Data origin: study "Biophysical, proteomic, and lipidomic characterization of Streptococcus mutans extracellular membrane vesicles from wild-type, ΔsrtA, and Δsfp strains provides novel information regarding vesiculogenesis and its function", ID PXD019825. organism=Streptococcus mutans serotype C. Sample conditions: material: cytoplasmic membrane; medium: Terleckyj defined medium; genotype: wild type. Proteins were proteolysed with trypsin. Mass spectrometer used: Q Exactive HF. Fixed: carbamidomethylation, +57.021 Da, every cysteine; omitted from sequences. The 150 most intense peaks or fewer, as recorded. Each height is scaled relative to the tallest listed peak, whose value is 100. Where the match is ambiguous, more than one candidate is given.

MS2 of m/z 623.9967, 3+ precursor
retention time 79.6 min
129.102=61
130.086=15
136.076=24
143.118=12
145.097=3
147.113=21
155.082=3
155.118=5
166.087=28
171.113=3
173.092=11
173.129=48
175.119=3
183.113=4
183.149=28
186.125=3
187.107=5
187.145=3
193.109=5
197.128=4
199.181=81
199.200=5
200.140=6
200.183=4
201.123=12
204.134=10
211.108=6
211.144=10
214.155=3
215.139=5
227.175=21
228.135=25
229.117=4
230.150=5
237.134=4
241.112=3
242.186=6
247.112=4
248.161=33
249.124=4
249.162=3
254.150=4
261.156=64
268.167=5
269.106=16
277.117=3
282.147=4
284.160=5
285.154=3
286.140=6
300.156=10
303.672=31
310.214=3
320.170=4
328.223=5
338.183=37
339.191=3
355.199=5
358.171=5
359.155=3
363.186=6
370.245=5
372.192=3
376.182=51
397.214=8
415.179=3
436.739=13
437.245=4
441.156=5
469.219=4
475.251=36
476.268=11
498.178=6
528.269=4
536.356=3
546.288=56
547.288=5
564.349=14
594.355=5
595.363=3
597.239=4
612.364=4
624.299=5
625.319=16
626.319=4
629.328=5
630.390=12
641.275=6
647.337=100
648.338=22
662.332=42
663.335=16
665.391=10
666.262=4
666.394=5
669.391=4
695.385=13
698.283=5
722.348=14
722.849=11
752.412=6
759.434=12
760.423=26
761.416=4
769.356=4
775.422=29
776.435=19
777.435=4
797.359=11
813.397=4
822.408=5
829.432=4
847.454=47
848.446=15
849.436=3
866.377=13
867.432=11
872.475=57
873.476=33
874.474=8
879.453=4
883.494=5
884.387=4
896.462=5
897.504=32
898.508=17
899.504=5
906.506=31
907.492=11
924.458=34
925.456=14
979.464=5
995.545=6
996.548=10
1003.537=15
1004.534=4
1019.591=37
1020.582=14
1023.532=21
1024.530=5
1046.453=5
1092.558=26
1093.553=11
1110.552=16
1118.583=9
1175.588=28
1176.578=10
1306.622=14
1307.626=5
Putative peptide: LITVHMGN(+0.98)GVSLTAVDGGK, probability 0.99
PTMs: deamidation on N8
Molecular formula: C80H136N22O27S
Calculated monoisotopic mass: 1868.9666 Da
Share of listed intensity explained: 56%
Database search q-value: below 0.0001
Protein: Acetate kinase (ackA, Q8DS57)
Residues: 203-221
Neutral mass: 1868.968 Da
Peak identities:
y7+	647.337
a2+	199.181
y3+	261.156
y1-H2O+	129.102
y6+	546.288
y4+	376.182
internal TV-CO	173.129
y9+	847.454
internal TVH	338.183
y5+	475.251
b9+	924.458
y13+	1175.588
y8+	760.423
b11-H2O+	1092.558
y7+ M+1	648.338
b2+	227.175
y1+	147.113
b10+	1023.532
internal HM	269.106
b11+	1110.552
y11+	1003.537
y1-NH3+	130.086
y14+	1306.622
b5+	564.349
b9+ M+1	925.456
y15++	722.348
b6+	695.385
internal TV	201.123
internal AV-CO	143.118
y15++ M+1	722.849
internal TA	173.092
b11-H2O+ M+1	1093.553
b8+	867.432
y2+	204.134
y12+	1118.583
b7+	752.412
internal AVD	286.140
b10+ M+1	1024.530
y4-H2O+	358.171
y2-NH3+	187.107
internal HMGN(+0.98)	441.156
y17++	822.408
b3+	328.223
y14+ M+1	1307.626
y6+ M+1	547.288
y7-H2O+	629.328
internal IT	215.139
a9+	896.462
internal TVHM	469.219
y9-H2O+	829.432
internal TVH-H2O	320.170
internal TV-H2O	183.113
internal VH	237.134
y11+ M+1	1004.534
internal IT-H2O	197.128
y17-H2O++	813.397
a2+ M+1	200.183
y6-H2O+	528.269
y2-H2O+	186.125
internal AV	171.113
b8-H2O+	849.436
b6-H2O++	339.191
a5+	536.356
internal TA-H2O	155.082
internal HM-CO	241.112
internal IT-CO	187.145
y4-NH3+	359.155
b3-H2O+	310.214
internal TA-CO	145.097